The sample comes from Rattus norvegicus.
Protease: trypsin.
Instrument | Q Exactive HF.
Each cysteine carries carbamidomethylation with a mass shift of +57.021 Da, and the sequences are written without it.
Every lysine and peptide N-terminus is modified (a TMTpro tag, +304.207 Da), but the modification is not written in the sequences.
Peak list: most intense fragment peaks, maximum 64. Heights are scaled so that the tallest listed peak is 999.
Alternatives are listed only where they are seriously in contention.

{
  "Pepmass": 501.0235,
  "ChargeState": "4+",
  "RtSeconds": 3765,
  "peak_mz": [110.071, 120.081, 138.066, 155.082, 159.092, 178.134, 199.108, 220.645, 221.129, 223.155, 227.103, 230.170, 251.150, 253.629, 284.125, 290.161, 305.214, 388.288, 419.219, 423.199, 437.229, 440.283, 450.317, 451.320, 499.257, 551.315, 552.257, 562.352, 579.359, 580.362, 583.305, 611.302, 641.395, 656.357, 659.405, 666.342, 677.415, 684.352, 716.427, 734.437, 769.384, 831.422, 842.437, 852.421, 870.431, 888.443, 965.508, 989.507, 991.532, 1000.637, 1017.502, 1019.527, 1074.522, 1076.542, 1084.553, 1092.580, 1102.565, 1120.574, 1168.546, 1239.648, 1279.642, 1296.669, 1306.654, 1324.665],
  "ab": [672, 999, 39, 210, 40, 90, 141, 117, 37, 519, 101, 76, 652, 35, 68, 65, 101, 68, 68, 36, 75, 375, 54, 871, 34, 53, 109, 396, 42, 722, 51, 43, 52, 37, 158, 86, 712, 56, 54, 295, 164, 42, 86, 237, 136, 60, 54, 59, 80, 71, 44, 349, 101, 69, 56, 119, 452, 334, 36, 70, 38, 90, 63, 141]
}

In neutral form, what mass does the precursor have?
2000.065 Da, where the mass equals 4 times (m/z − 1.00728).

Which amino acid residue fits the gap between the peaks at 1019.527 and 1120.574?
The gap amounts to 101.047; the matching residue is threonine (T) at residue mass 101.048.

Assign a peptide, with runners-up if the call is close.
#1 HLWDYTFGPEK | 0.99

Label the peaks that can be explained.
451.32 y1+ | 580.36 y2+ | 677.42 y3+ | 734.44 y4+ | 1019.53 b5+ | 1120.57 b6+ | 1324.67 b8+ | 562.35 y2-H2O+ | 659.41 y3-H2O+ | 716.43 y4-H2O+ | 1102.57 b6-H2O+ | 1306.65 b8-H2O+ | 991.53 a5+ | 1092.58 a6+ | 1296.67 a8+ | 155.08 int GP | 199.11 int PE-CO | 227.10 int PE | 284.13 int GPE | 110.07 Imm-H | 120.08 Imm-F | 159.09 Imm-W | 305.21 whole tag

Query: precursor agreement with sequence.
The calculated m/z equals 501.0236; accordingly, the error equals -0.2 ppm.